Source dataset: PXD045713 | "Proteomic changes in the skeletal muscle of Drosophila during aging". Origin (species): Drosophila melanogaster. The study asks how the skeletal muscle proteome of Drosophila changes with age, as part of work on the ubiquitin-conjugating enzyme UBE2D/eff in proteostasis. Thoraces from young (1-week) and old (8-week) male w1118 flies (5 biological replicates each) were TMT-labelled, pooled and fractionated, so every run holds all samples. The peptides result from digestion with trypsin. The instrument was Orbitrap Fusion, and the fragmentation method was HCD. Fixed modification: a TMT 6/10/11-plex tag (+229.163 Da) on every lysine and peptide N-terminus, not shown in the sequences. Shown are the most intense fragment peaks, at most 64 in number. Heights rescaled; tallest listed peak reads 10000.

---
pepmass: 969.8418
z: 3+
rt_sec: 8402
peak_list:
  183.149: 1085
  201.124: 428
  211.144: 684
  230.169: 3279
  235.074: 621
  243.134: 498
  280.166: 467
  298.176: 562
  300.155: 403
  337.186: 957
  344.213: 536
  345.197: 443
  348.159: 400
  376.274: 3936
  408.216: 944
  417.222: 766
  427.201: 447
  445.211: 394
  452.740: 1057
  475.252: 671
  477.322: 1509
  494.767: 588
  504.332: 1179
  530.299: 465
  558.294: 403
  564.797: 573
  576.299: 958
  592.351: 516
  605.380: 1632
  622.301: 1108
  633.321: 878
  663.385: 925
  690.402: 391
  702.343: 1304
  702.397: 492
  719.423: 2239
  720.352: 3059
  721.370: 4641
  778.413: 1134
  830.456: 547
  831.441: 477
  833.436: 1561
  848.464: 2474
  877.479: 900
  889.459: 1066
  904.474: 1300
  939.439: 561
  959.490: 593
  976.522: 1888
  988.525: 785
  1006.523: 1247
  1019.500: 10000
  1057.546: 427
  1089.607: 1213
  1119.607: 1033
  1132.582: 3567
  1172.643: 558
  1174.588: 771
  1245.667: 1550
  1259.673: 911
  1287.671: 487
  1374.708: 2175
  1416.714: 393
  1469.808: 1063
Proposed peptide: NMTGSLADLIEPLSM(ox)LQENTQK
Match confidence: very high, 99%
Next best: none found
Modified residues: oxidation on M15
Molecular formula: C118[13C]8H213N29[15N]2O42S2
Calculated monoisotopic mass: 2906.5135 Da
Precursor mass error: -3.4 ppm
Share of listed intensity explained: 70%
Backbone bonds with an ion: 18 of 21
Observed mass: 2906.504 Da
Residues the ladder does not order: P12-M15
Ions assigned:
1019.500  b8+
376.274  y1+
1132.582  b9+
230.169  cleaved tag
720.352  b5+
848.464  y5+
719.423  y4+
1374.708  b11+
976.522  y6+
605.380  y3+
833.436  b6+
1245.667  b10+
702.343  b5-H2O+
904.474  b7+
1089.607  y7+
504.332  y2+
183.149  PL-CO internal
1469.808  y11-CH4SO+
576.299  b3+
1259.673  y9-CH4SO+
633.321  b4+
211.144  PL internal
475.252  b2+
235.074  SM(ox) internal
959.490  y6-NH3+
298.176  PLS internal
1172.643  y8-CH4SO+
830.456  y5-H2O+
344.213  b1+
243.134  IE internal
702.397  y4-NH3+
831.441  y5-NH3+
280.166  PLS-H2O internal
201.124  SL internal
300.155  LAD internal
558.294  b3-H2O+
348.159  LSM(ox) internal
445.211  PLSM(ox) internal